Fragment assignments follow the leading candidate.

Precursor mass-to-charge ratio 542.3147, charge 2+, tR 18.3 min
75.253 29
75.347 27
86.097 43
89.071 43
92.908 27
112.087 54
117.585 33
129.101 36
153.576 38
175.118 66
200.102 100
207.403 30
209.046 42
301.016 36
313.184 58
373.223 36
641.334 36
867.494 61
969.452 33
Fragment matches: 86.10 = imm L/I; 112.09 = imm R-NH3; 175.12 = y1; 200.10 = b2; 313.18 = b3; 373.22 = y3; 641.33 = y5-NH3; 867.49 = y7-NH3
Matches:
  AQLIERPTR [99%]
Modified residues: none | Molecular formula: C46H82N16O14 | Theoretical neutral mass: 1082.6196 Da | Intensity explained: 55% | Backbone bonds with an ion: 4 of 8 | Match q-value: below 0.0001 | Measured neutral mass: 1082.615 Da | Residues whose order the peaks leave open: A1-Q2, I4-R6, P7-T8

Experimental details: The sample was prepared from Nitrospira moscoviensis. Recorded for this sample: run type: fraction series; strain: M-1; genome: NZ_CP011801.1; material: cells; medium: NOB mineral salts medium with nitrite; setting: membrane bioreactor, steady state; extract: soluble protein fraction, high pH reversed-phase fractionated; fraction: high pH fraction 8. The digestion used trypsin. Spectra from Q Exactive.